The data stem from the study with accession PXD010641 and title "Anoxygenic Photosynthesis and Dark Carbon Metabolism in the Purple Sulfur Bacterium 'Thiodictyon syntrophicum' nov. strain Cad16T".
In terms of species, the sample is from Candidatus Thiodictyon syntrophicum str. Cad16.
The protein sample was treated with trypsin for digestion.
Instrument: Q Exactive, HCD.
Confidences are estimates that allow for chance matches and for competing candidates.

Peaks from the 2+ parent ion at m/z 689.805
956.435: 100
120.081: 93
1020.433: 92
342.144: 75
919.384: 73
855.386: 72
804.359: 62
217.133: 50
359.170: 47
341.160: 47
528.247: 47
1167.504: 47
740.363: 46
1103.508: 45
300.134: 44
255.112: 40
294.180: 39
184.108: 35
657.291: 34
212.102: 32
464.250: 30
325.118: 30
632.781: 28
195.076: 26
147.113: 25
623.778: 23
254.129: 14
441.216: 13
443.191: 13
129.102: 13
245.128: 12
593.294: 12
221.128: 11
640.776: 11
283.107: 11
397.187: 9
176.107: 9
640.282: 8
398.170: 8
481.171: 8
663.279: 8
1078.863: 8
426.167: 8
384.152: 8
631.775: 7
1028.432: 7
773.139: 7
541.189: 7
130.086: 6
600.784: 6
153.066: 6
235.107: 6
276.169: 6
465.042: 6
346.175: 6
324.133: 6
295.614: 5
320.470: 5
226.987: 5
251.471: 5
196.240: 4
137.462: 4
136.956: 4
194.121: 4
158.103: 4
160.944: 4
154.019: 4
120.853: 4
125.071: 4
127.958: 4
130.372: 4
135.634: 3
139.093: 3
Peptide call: NPFTDFESM[+15.9949]FK
How sure: 0.99
PTMs: oxidation on M9
Elemental formula: C63H87N13O20S
Source protein: Phasin domain-containing protein (THSYN_06765, A0A2K8U534)
Precursor neutral mass: 1377.595 Da
Fragment ions:
147.113  y1
294.180  y2
441.216  y3
528.247  y4
657.291  y5
804.359  y6
919.384  y7
1020.433  y8
1167.504  y9
632.781  y10 2+
212.102  b2
359.170  b3
129.102  y1-H2O
130.086  y1-NH3
276.169  y2-H2O
464.250  y4-CH4SO
593.294  y5-CH4SO
740.363  y6-CH4SO
855.386  y7-CH4SO
956.435  y8-CH4SO
1103.508  y9-CH4SO
600.784  y10-CH4SO 2+
623.778  y10-H2O 2+
195.076  b2-NH3
341.160  b3-H2O
342.144  b3-NH3
443.191  b4-NH3
184.108  a2
217.133  PF-CO internal
245.128  PF internal
346.175  PFT internal
120.081  immonium F